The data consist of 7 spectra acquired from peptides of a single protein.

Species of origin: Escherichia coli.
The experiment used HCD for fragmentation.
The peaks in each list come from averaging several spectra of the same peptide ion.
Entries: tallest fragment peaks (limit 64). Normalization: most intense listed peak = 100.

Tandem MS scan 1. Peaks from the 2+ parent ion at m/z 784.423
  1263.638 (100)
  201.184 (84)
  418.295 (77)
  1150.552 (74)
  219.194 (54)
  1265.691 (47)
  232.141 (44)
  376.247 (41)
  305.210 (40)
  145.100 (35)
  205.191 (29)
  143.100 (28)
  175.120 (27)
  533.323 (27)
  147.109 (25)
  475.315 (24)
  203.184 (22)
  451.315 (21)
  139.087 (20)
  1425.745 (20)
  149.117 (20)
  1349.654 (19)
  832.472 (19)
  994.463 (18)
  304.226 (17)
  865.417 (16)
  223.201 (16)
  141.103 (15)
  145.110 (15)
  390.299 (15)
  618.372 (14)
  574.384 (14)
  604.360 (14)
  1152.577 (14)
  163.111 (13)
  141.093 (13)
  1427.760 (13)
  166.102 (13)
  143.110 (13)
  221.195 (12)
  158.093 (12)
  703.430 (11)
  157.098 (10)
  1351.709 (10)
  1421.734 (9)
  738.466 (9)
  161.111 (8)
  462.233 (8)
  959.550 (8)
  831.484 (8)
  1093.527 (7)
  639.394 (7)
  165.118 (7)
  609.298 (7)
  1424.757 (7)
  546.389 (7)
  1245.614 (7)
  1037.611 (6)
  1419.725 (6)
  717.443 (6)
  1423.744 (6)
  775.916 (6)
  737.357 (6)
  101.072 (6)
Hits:
1) [iTRAQ8plex]-LGVEQQFTEGR, 0.99
Peak identities: 101.072 imm Q | 158.093 y1-17 | 175.120 y1 | 232.141 y2 | 305.210 whole tag | 390.299 a1 | 418.295 b1 | 462.233 y4 | 475.315 b2 | 546.389 a3 | 574.384 b3 | 609.298 y5 | 703.430 b4 | 737.357 y6 | 775.916 precursor-17^2 | 831.484 b5 | 865.417 y7 | 959.550 b6 | 994.463 y8 | 1093.527 y9 | 1150.552 y10

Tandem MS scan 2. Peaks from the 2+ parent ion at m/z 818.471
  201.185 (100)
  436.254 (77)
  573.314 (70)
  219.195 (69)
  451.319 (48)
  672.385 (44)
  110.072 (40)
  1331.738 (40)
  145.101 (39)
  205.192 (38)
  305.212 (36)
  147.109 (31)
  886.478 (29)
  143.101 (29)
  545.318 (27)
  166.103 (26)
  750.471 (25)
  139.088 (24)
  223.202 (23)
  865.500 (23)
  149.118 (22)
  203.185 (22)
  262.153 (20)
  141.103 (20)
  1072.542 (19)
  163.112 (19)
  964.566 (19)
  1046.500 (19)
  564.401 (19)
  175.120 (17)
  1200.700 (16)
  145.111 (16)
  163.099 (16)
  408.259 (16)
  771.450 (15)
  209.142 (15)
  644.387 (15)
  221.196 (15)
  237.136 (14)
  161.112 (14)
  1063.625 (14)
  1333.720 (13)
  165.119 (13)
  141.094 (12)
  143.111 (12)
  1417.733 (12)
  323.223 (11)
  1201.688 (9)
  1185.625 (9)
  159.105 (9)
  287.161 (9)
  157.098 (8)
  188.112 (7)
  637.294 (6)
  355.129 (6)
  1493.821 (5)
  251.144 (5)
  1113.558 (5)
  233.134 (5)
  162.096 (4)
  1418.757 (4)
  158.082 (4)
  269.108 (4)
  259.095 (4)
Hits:
1) [iTRAQ8plex]-MHVVDGEIK[iTRAQ8plex], 0.99
Peak identities: 110.072 imm H | 305.212 whole tag | 408.259 a1 | 436.254 b1 | 451.319 y1 | 545.318 a2 | 564.401 y2 | 573.314 b2 | 644.387 a3 | 672.385 b3 | 750.471 y4 | 771.450 b4 | 865.500 y5 | 886.478 b5 | 964.566 y6 | 1063.625 y7 | 1072.542 b7 | 1185.625 b8 | 1200.700 y8 | 1201.688 y8 iso1

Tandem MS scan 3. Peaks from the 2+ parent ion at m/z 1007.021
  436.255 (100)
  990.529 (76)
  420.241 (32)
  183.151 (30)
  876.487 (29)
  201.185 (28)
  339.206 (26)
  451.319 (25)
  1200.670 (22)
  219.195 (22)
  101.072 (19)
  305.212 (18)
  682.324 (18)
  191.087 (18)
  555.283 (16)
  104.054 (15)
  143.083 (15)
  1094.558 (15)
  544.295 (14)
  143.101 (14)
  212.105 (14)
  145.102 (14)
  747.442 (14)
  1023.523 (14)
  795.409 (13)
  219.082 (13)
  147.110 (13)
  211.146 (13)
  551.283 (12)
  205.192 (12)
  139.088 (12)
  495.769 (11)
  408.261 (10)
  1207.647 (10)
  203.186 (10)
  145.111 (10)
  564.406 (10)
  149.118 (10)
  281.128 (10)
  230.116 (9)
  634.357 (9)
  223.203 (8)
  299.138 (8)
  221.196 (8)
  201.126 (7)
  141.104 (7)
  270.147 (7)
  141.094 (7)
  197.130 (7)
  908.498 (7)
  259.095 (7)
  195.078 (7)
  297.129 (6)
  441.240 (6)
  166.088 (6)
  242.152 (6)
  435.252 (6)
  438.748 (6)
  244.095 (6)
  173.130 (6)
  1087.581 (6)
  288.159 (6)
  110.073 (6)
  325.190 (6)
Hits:
1) [iTRAQ8plex]-MPTLENPIQTSISMF, 0.99
Peak identities: 101.072 imm Q | 104.054 imm M | 166.088 y1 | 270.147 int(SIS-18) | 288.159 int(SIS) | 297.129 y2 | 305.212 whole tag | 325.190 int(NPI) | 339.206 int(PIQ) | 408.261 a1 | 436.255 b1 | 441.240 int(PTLE) | 555.283 int(PTLEN) | 634.357 b3 | 747.442 b4 | 876.487 b5 | 990.529 b6 | 1023.523 y9 | 1087.581 b7 | 1200.670 b8

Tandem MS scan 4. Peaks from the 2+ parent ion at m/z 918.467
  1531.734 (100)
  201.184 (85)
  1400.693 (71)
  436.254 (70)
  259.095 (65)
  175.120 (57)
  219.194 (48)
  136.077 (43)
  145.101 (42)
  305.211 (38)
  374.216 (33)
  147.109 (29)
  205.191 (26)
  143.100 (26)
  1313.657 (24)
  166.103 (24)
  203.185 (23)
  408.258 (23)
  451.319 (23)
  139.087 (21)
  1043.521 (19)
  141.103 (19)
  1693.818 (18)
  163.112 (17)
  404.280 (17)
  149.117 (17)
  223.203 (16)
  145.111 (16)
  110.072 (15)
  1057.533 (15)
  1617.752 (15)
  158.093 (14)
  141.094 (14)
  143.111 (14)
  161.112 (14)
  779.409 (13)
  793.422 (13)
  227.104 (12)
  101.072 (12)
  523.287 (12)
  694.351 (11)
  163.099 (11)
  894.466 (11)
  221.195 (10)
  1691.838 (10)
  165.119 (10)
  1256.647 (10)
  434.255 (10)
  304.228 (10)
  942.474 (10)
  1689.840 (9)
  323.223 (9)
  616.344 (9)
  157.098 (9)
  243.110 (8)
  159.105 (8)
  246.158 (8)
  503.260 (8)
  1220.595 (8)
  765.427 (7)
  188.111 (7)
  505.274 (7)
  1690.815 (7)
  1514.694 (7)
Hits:
1) [iTRAQ8plex]-MSGGGVTYYLEQAR, 0.99
Peak identities: 101.072 imm Q | 136.077 imm Y | 158.093 y1-17 | 175.120 y1 | 246.158 y2 | 305.211 whole tag | 374.216 y3 | 408.258 a1 | 436.254 b1 | 503.260 y4 | 505.274 b2-18 | 523.287 b2 | 616.344 y5 | 694.351 b5 | 765.427 a6 | 779.409 y6 | 793.422 b6 | 894.466 b7 | 942.474 y7 | 1043.521 y8 | 1057.533 b8 | 1220.595 b9 | 1313.657 y12 | 1400.693 y13

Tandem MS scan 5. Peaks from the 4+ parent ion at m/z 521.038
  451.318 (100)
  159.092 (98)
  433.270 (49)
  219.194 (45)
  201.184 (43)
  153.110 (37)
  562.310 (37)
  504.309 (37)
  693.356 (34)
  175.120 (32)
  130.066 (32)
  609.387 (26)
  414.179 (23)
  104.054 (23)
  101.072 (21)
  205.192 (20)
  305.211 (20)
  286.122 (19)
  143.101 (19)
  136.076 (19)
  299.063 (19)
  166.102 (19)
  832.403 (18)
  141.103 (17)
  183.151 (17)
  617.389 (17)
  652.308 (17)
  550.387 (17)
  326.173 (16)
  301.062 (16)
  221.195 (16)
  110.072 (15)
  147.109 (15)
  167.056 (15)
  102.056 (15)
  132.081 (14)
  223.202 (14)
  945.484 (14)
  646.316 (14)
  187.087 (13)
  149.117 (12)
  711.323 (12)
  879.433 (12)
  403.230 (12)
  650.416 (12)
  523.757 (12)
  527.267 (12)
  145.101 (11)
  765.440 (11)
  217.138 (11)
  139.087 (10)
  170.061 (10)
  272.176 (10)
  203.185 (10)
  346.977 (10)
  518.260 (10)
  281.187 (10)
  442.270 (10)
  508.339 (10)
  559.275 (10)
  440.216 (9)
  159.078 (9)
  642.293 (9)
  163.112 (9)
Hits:
1) [iTRAQ8plex]-QEMWINPLDAQK[iTRAQ8plex], 0.99
Peak identities: 101.072 imm Q | 102.056 imm E | 104.054 imm M | 159.092 imm W | 305.211 whole tag | 326.173 int(PLD) | 433.270 b1 | 440.216 int(NPLD) | 451.318 y1 | 562.310 b2 | 650.416 y3 | 693.356 b3 | 765.440 y4 | 879.433 b4

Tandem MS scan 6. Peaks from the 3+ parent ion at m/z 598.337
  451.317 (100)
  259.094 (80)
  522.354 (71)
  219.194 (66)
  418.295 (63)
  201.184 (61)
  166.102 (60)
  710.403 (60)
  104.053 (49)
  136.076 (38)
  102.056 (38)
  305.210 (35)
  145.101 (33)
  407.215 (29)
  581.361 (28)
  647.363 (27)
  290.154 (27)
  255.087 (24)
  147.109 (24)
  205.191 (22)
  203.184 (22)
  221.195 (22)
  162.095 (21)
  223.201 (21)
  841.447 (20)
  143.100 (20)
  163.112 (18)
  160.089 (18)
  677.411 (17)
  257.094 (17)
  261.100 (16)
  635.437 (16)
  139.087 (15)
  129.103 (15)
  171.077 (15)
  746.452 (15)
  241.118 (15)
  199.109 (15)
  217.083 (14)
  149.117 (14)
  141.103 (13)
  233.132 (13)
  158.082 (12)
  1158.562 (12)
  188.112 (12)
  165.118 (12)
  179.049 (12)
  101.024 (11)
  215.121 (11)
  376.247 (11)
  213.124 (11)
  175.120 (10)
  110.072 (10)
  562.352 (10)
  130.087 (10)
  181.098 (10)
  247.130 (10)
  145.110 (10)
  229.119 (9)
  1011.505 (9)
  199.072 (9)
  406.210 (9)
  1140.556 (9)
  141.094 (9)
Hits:
1) [iTRAQ8plex]-IYEMTSELAK[iTRAQ8plex], 0.99
Peak identities: 102.056 imm E | 104.053 imm M | 136.076 imm Y | 305.210 whole tag | 418.295 b1 | 451.317 y1 | 522.354 y2 | 581.361 b2 | 635.437 y3 | 710.403 b3 | 841.447 b4 | 1011.505 b6-18 | 1140.556 b7-18 | 1158.562 b7

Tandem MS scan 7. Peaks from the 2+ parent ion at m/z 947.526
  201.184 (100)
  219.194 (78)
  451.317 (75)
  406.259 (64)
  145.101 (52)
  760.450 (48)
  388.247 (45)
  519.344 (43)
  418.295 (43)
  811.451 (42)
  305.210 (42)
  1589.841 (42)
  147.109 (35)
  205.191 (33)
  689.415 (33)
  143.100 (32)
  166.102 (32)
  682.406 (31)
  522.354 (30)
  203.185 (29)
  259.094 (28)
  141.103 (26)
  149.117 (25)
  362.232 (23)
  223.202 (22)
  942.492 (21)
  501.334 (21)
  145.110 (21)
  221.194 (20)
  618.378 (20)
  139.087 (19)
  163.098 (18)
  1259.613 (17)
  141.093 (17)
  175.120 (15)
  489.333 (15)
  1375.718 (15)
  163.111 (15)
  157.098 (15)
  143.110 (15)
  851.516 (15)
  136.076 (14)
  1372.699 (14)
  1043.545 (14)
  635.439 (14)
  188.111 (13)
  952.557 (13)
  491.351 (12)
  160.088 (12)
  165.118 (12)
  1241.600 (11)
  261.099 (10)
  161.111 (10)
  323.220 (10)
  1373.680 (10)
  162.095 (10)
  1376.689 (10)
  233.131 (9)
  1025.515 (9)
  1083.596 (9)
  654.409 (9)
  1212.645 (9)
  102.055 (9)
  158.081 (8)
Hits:
1) [iTRAQ8plex]-TIYEMTSELAK[iTRAQ8plex], 0.99
Peak identities: 102.055 imm E | 136.076 imm Y | 305.210 whole tag | 406.259 b1 | 451.317 y1 | 491.351 a2 | 501.334 b2-18 | 519.344 b2 | 522.354 y2 | 635.439 y3 | 654.409 a3 | 682.406 b3 | 811.451 b4 | 851.516 y5 | 942.492 b5 | 952.557 y6 | 1025.515 b6-18 | 1043.545 b6 | 1083.596 y7 | 1212.645 y8 | 1241.600 b8-18 | 1259.613 b8 | 1372.699 b9 | 1373.680 b9 iso1 | 1375.718 y9

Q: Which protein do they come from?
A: Dimethyl sulfoxide reductase DmsA (dmsA, P18775).

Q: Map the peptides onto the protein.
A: MHVVDGEIK (75-83), MSGGGVTYYLEQAR (247-260), MPTLENPIQTSISMF (432-446), TIYEMTSELAK (565-575), IYEMTSELAK (566-575), LGVEQQFTEGR (577-587), QEMWINPLDAQK (722-733).

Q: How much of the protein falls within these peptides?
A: covered=72; length=814 residues; coverage=9%